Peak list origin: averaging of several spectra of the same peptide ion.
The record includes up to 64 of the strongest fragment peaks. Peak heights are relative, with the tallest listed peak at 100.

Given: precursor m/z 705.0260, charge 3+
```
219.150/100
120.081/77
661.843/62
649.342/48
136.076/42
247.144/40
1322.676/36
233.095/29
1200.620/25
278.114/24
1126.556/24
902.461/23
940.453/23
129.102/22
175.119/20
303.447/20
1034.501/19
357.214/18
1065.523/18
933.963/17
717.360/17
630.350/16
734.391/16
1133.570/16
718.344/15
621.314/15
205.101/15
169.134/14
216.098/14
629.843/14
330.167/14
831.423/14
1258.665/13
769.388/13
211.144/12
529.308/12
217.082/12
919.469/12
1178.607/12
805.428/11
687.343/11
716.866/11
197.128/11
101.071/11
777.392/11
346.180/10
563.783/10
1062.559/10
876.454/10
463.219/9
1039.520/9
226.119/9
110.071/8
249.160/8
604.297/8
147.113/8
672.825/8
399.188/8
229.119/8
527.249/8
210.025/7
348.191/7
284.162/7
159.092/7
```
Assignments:
  175.12 y1 +R
  529.31 y4 +PKE
  630.35 y5 +T
  777.39 y6 +M[Oxidation]
  940.45 y7 +Y
  1039.52 y8 +V
  1126.56 y9 +S
  563.78 y9^2+
  1322.68 y11 +PV
  661.84 y11^2+
  769.39 y13^2+ +SQ
  933.96 y16^2+ +TDL
  247.14 b2 +FV
  348.19 b3 +T
  463.22 b4 +D
  876.45 y7-64
  1062.56 y9-64
  1258.67 y11-64
  629.84 y11-64^2+
  716.87 y12-18^2+
  717.36 y12-17^2+
  219.15 a2
  169.13 PV-28 internal
  197.13 PV internal
  216.10 SQ internal
  217.08 TD internal
  226.12 QP internal
  229.12 DL internal
  284.16 PVS internal
  330.17 TDL internal
  101.07 immonium Q
  120.08 immonium F
  136.08 immonium Y
Assignment: FVTDLSQPVSVYM[Oxidation]TPKER
Confidence: 99%
Cleavages seen: 12 of 17

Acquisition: Sample: Escherichia coli. MS/MS fragmentation: HCD.